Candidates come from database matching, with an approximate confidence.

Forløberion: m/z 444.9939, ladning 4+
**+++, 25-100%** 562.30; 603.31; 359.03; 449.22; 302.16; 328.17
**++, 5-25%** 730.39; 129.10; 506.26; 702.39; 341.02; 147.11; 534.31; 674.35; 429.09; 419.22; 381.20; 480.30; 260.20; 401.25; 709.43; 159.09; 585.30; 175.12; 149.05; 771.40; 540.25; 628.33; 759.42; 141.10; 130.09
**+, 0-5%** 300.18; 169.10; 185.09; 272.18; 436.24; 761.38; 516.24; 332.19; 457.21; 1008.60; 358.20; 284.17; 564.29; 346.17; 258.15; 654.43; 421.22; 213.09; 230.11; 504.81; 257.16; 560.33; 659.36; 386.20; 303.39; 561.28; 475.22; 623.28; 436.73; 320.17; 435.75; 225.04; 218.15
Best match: [Carbamidomethyl]-RNPDTQWITKPVHK, about even
Precursor neutral mass: 1775.946 Da
Assigned peaks: 147.11 y1, 284.17 y2, 480.30 y4, 709.43 y6, 1008.60 y8, 504.81 y8(2+), 328.17 b2, 540.25 b4, 585.30 b9(2+), 129.10 y1-18, 130.09 y1-17, 560.33 y9-17(2+), 623.28 b5-18, 300.18 a2, 159.09 imm. W

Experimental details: Sample source (organism): Homo sapiens. Conditions of this sample: material: anti-Flag immunoprecipitate from whole-cell lysate; extract: Flag affinity pull-down, SDS-PAGE gel bands. The enzyme used for digestion was trypsin. Instrument: Q Exactive HF; fragmentation: HCD.